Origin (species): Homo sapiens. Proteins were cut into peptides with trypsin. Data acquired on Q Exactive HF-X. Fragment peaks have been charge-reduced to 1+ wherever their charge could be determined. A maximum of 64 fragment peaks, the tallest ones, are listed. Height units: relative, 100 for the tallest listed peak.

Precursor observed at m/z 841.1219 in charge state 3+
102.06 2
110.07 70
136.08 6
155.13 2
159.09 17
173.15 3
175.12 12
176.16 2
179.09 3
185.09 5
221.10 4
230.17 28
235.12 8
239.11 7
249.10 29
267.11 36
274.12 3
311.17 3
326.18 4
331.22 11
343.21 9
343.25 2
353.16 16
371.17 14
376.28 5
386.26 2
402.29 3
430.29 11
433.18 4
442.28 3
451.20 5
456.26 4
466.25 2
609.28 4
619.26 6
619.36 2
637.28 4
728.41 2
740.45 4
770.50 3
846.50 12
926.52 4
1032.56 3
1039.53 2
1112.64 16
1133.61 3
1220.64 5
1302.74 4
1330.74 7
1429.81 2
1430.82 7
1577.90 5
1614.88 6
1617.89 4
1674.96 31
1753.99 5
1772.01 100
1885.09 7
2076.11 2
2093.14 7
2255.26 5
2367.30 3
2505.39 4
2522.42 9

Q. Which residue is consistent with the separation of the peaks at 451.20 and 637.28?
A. A residue mass of 186.08, that of tryptophan (W), matches the observed gap of 186.08.

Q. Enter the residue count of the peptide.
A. Residues: 21.

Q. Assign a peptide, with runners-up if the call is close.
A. [Acetyl]-SHPSWLPPK[TMT6plex]STGEPLGHVPAR 0.99

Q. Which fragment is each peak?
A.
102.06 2 a1
110.07 70 imm(H)
136.08 6 ?
155.13 2 ?
159.09 17 imm(W)
173.15 3 ?
175.12 12 y1
176.16 2 ?
179.09 3 ?
185.09 5 PS internal
221.10 4 ?
230.17 28 intact tag
235.12 8 HP internal
239.11 7 a2
249.10 29 b2-H2O
267.11 36 b2
274.12 3 SW internal
311.17 3 ?
326.18 4 y3-NH3
331.22 11 ?
343.21 9 y3
343.25 2 ?
353.16 16 PSW-H2O internal
371.17 14 PSW internal
376.28 5 ?
386.26 2 ?
402.29 3 ?
430.29 11 ?
433.18 4 b4-H2O
442.28 3 y4
451.20 5 b4
456.26 4 ?
466.25 2 ?
609.28 4 a5
619.26 6 b5-H2O
619.36 2 ?
637.28 4 b5
728.41 2 ?
740.45 4 PPK[TMT6plex]ST internal
770.50 3 ?
846.50 12 y8
926.52 4 ?
1032.56 3 y10
1039.53 2 ?
1112.64 16 ?
1133.61 3 y11
1220.64 5 y12
1302.74 4 ?
1330.74 7 ?
1429.81 2 ?
1430.82 7 ?
1577.90 5 y13
1614.88 6 ?
1617.89 4 ?
1674.96 31 y14
1753.99 5 y15-H2O
1772.01 100 y15
1885.09 7 y16
2076.11 2 ?
2093.14 7 ?
2255.26 5 y19
2367.30 3 ?
2505.39 4 ?
2522.42 9 ?

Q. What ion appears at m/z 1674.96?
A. The peak at m/z 1674.96 is y14: the last 14 residues (PKSTGEPLGHVPAR), charge 1+.

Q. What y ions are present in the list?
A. y1, y3, y4, y8, y10, y11, y12, y13, y14, y15, y16 and y19.